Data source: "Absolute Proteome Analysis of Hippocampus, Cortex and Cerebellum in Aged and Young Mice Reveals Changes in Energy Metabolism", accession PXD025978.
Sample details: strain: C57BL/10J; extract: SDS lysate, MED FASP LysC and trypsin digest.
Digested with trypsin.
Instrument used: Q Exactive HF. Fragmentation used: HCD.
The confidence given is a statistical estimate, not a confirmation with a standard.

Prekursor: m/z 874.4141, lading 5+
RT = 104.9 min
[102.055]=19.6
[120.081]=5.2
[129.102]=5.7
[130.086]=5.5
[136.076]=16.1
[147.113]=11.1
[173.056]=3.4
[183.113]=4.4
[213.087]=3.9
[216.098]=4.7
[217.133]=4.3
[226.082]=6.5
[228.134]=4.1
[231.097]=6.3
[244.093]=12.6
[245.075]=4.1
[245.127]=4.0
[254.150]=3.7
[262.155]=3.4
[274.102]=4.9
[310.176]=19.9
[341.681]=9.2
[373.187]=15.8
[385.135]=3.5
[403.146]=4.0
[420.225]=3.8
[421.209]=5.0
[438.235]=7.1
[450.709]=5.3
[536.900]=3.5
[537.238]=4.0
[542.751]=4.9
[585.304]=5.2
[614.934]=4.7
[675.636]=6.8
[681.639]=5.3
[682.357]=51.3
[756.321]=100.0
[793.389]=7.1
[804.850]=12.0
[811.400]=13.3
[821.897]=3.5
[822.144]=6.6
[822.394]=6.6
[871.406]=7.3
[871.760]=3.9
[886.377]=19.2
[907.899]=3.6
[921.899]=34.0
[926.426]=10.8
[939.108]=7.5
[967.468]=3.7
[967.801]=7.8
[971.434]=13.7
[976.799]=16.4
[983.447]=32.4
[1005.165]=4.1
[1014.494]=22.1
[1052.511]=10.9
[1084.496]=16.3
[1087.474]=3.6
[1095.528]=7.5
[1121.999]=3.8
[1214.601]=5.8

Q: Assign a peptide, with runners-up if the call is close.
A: GYFEDRRPSANCDPYAVTEAIVRTCLLNETGDEPFQYK
ID confidence: 99%
Could also be: none in contention

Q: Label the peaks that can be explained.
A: 147.113 is y1 | 310.176 is y2 | 438.235 is y3 | 585.304 is y4 | 682.357 is y5 | 341.681 is y5^2 | 811.400 is y6 | 926.426 is y7 | 983.447 is y8 | 1084.496 is y9 | 542.751 is y9^2 | 756.321 is b13^2 | 804.850 is b14^2 | 536.900 is b14^3 | 886.377 is b15^2 | 921.899 is b16^2 | 614.934 is b16^3 | 971.434 is b17^2 | 681.639 is b18^3 | 1121.999 is b20^2 | 939.108 is b25^3 | 976.799 is b26^3 | 1014.494 is b27^3 | 1052.511 is b28^3 | 1095.528 is b29^3 | 129.102 is y1-H2O | 130.086 is y1-NH3 | 420.225 is y3-H2O | 421.209 is y3-NH3 | 793.389 is y6-H2O | 173.056 is GD internal | 213.087 is DP internal | 216.098 is NE-CO internal | 217.133 is PF-CO internal | 226.082 is NE-H2O internal | 228.134 is LN internal | 231.097 is TE internal | 244.093 is NE internal | 245.127 is PF internal | 274.102 is TGD internal | 373.187 is PFQ internal | 403.146 is ETGD internal | 102.055 is immonium E | 120.081 is immonium F | 136.076 is immonium Y | 537.238 is b14^3 13C

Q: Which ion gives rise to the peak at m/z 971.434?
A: The ion at m/z 971.434 is b17^2, corresponding to the first 17 residues (GYFEDRRPSANCDPYAV), charge 2+.

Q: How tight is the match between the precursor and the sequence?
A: Calculation gives m/z 874.4125, hence an error of +1.8 ppm.

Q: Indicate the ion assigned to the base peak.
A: For m/z 756.321, the assignment is b13^2: the first 13 residues (GYFEDRRPSANCD), charge 2+.